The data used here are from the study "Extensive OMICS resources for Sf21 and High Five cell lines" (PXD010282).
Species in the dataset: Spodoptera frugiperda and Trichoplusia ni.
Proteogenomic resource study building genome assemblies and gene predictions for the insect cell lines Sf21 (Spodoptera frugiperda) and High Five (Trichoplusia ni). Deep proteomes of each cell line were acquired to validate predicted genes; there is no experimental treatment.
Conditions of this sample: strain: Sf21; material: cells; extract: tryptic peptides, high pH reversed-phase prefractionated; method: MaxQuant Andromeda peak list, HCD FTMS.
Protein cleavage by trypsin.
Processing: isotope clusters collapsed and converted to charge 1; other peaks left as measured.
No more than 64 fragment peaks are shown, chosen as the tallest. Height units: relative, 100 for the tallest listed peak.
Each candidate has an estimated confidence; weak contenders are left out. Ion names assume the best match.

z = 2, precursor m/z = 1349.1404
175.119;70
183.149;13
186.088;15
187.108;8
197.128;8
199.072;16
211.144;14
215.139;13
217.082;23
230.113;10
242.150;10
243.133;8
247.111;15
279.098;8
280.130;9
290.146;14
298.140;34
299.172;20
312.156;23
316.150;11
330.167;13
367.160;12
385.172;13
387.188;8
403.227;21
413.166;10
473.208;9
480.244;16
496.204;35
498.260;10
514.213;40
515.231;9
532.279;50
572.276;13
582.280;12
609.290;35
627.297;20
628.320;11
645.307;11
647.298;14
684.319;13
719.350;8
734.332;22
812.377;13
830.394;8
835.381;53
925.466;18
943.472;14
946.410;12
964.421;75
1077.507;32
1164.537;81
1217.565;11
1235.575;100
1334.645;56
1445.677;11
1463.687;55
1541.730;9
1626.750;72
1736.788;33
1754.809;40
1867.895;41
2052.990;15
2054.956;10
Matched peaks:
175.119	y1
186.088	int. GQ
187.108	int. SV
197.128	int. TL-H2O
199.072	b2-H2O
215.139	int. TL
217.082	b2
242.150	int. QL
243.133	int. IE
290.146	y2
298.140	b3-H2O
299.172	int. LGQ
312.156	int. DTL-H2O
316.150	b3
330.167	int. DTL
387.188	int. DTLG
403.227	y3
413.166	b4-H2O
514.213	b5-H2O
627.297	b6-H2O
645.307	b6
647.298	y5
684.319	b7-H2O
734.332	y6
812.377	b8-H2O
830.394	b8
835.381	y7
925.466	b9-H2O
943.472	b9
946.410	y8-H2O
964.421	y8
1077.507	y9
1164.537	y10
1217.565	b11-NH3
1235.575	y11
1334.645	y12
1445.677	b13-NH3
1463.687	y13
1626.750	y14
1736.788	y15-H2O
1754.809	y15
1867.895	y16
2052.990	y18
Leading candidate: ESVDTLGQLQYEVASIETSDELDR
Confidence: firm
Could also be: none
PTMs: none
Theoretical neutral mass: 2696.2665 Da
Mass error: -0.1 ppm
Explained intensity: 79%
Precursor neutral mass: 2696.266 Da